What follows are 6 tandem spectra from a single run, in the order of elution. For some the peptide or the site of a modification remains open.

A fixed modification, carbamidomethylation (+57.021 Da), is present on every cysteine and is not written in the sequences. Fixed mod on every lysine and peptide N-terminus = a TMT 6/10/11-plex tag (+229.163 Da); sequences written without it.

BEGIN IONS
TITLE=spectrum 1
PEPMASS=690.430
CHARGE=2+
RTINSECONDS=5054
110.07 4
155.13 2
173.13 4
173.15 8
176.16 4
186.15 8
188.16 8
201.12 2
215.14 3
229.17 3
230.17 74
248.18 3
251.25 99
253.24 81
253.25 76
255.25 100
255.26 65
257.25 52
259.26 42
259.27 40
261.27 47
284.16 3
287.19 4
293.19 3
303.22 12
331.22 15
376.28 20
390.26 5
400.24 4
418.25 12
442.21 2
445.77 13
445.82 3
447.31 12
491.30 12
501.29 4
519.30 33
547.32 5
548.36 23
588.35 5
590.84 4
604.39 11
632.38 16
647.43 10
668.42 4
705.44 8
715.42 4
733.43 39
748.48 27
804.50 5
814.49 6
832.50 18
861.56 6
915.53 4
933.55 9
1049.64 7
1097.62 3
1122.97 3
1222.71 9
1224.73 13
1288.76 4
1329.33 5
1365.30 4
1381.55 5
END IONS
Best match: STTITLSAK
Estimated confidence: 35%
Alternative assignments: TSTTILSAK (prob. 20%); STTTILSAK (prob. 20%)
Ion assignments (first sequence): 376.28 y1 | 447.31 y2 | 647.43 y4 | 748.48 y5 | 861.56 y6 | 418.25 b2 | 519.30 b3 | 632.38 b4 | 733.43 b5 | 933.55 b7 | 400.24 b2-18 | 501.29 b3-18 | 715.42 b5-18 | 915.53 b7-18 | 390.26 a2 | 491.30 a3 | 604.39 a4 | 705.44 a5 | 230.17 cleaved tag

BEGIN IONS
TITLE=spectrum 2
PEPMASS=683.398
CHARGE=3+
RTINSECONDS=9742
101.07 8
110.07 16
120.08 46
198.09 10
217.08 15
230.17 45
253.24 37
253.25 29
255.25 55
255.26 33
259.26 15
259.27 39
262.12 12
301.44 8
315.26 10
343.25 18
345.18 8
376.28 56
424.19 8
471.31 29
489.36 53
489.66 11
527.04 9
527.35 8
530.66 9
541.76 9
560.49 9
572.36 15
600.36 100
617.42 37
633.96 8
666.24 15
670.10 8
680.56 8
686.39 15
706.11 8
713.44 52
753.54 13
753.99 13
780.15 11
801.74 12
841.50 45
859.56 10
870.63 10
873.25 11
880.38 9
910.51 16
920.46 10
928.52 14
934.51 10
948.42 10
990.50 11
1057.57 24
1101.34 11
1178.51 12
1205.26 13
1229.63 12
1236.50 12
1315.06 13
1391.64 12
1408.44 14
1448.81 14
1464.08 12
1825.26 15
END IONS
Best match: LQELQSEFNLQIK
Estimated confidence: 99%
Organism: Mytilus galloprovincialis
Ion assignments: 376.28 y1 | 489.36 y2 | 617.42 y3 | 1448.81 y10 | 343.25 b1 | 471.31 b2 | 600.36 b3 | 713.44 b4 | 841.50 b5 | 928.52 b6 | 1057.57 b7 | 910.51 b6-18 | 315.26 a1 | 572.36 a3 | 217.08 internal-SE | 262.12 internal-FN | 101.07 Q immonium | 120.08 F immonium | 230.17 cleaved tag

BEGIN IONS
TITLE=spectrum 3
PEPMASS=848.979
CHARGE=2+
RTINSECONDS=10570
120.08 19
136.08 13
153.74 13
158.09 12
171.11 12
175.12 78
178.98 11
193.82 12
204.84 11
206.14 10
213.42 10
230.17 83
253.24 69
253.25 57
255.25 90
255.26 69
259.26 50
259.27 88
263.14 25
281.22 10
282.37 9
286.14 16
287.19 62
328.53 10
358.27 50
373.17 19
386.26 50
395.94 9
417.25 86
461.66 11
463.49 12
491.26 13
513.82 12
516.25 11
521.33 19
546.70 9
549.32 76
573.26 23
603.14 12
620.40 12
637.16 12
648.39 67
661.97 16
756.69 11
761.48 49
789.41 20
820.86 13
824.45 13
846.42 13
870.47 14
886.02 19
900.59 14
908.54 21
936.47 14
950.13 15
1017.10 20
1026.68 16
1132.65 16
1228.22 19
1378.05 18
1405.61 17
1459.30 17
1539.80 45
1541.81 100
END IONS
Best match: GVYVLFSGLDIER
Estimated confidence: 99%
Organism: Mytilus galloprovincialis
Ion assignments: 175.12 y1 | 417.25 y3 | 789.41 y7 | 936.47 y8 | 287.19 b1 | 386.26 b2 | 549.32 b3 | 648.39 b4 | 761.48 b5 | 908.54 b6 | 158.09 y1-17 | 358.27 a2 | 521.33 a3 | 620.40 a4 | 286.14 internal-GLD | 373.17 internal-SGLD | 120.08 F immonium | 136.08 Y immonium | 230.17 cleaved tag

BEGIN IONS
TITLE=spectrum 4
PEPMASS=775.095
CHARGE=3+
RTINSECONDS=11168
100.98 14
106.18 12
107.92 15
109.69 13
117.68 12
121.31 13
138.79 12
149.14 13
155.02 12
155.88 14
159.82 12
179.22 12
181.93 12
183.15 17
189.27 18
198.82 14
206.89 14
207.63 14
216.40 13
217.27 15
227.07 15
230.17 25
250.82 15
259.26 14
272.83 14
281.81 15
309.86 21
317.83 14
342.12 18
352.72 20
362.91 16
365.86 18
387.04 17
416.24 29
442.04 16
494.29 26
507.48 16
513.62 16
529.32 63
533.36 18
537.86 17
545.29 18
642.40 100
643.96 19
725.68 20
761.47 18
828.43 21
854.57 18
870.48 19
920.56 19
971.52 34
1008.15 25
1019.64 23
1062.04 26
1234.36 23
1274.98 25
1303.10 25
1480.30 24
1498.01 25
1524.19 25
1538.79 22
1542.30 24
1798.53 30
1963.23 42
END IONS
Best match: ADLLPLASVQDALQNPLCR
Estimated confidence: 90%
Organism: Mytilus galloprovincialis
Ion assignments: 545.29 y4 | 971.52 y8 | 416.24 b2 | 529.32 b3 | 642.40 b4 | 230.17 cleaved tag

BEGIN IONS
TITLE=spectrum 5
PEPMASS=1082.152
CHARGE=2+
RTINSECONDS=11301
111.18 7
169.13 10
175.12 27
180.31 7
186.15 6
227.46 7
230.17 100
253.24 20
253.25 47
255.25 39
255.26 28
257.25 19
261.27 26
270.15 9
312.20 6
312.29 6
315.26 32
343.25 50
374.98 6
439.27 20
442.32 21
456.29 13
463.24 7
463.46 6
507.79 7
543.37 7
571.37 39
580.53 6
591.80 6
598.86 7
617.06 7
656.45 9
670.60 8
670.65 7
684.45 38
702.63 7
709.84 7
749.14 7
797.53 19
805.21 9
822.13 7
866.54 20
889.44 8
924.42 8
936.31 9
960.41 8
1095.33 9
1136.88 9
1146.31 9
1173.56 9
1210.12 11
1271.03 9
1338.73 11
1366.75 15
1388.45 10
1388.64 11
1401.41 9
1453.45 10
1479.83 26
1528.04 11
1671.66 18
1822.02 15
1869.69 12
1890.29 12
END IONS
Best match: LVELLASNEVPVITPALR
Estimated confidence: 90%
Organism: Mytilus galloprovincialis
Ion assignments: 175.12 y1 | 456.29 y4 | 866.54 y8 | 343.25 b1 | 442.32 b2 | 571.37 b3 | 684.45 b4 | 797.53 b5 | 439.27 y4-17 | 315.26 a1 | 543.37 a3 | 656.45 a4 | 270.15 internal-TPA | 230.17 cleaved tag

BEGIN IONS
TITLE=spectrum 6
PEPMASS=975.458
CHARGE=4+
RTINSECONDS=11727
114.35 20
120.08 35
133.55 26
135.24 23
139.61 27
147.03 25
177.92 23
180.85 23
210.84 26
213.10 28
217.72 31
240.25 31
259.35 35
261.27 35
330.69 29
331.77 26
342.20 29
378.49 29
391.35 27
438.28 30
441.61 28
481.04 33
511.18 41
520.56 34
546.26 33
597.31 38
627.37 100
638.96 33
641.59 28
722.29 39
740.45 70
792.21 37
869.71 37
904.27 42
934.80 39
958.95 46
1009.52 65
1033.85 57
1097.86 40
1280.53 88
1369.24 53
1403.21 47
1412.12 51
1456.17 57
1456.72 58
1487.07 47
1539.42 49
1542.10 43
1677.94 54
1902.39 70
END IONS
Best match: SPNVIFADCDLDTAVAAAQEAVMTNAGQCCVAGSR
Estimated confidence: 60%
Ion assignments: 1280.53 y12 | 627.37 b4 | 740.45 b5 | 120.08 F immonium

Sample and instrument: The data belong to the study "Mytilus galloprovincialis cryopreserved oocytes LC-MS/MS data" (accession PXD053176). This sample is of Mytilus galloprovincialis origin. Sample conditions: material: oocytes; multiplexed conditions: seawater control, DMSO 1.5 M, ethylene glycol 1.5 M, each cryoprotectant with flash freezing or monitored slow freezing; fraction: 6. Enzyme: trypsin. Analysis was carried out on LTQ Orbitrap Elite.